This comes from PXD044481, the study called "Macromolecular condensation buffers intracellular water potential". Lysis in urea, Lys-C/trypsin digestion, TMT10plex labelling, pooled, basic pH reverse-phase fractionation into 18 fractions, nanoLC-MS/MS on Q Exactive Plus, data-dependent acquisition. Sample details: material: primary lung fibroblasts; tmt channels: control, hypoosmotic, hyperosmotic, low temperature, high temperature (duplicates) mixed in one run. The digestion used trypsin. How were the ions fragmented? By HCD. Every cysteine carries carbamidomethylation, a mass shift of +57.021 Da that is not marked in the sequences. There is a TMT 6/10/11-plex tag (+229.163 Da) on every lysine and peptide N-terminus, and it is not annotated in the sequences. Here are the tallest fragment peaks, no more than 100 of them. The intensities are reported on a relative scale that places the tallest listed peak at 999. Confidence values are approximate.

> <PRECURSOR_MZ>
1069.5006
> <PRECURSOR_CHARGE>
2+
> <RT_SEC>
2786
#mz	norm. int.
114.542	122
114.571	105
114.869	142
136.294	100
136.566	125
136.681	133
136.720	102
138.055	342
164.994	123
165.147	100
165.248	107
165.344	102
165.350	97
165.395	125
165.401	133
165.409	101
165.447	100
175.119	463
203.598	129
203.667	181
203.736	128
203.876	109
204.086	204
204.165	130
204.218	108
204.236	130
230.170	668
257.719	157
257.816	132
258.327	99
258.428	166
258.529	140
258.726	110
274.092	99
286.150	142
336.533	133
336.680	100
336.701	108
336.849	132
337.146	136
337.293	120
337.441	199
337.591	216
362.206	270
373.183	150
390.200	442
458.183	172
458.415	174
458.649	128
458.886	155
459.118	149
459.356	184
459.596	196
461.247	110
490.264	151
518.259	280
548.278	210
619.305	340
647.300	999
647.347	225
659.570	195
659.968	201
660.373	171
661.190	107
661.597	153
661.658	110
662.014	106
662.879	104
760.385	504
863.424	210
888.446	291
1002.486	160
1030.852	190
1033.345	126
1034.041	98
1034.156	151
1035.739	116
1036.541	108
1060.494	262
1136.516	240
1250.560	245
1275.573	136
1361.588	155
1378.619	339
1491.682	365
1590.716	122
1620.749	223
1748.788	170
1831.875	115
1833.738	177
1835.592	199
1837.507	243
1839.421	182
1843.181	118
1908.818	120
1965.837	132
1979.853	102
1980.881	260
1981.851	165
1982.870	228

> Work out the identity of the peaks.
| m/z | ion |
|---|---|
| 175.12 | y1 |
| 461.25 | y4 |
| 548.28 | y5 |
| 647.35 | y6 |
| 863.42 | y8 |
| 1136.52 | y11 |
| 1250.56 | y12 |
| 1378.62 | y13 |
| 1620.75 | y15 |
| 390.20 | b1 |
| 518.26 | b2 |
| 647.30 | b3 |
| 760.39 | b4 |
| 888.45 | b5 |
| 1002.49 | b6 |
| 1275.57 | b9 |
| 1590.72 | b12 |
| 1748.79 | b14 |
| 286.15 | y2-NH3 |
| 373.18 | y3-NH3 |
| 1361.59 | y13-NH3 |
| 362.21 | a1 |
| 490.26 | a2 |
| 619.31 | a3 |
| 1060.49 | precursor-H2O^2+ |
| 230.17 | whole tag |

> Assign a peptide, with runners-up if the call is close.
CQEIQNGSESEVSASQR 0.99

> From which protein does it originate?
Protein SGT1 homolog (Sugt1, Q9CX34), residues 122 to 138.

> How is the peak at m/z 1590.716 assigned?
The m/z 1590.716 peak is b12, meaning the first 12 residues (CQEIQNGSESEV), charge 1+.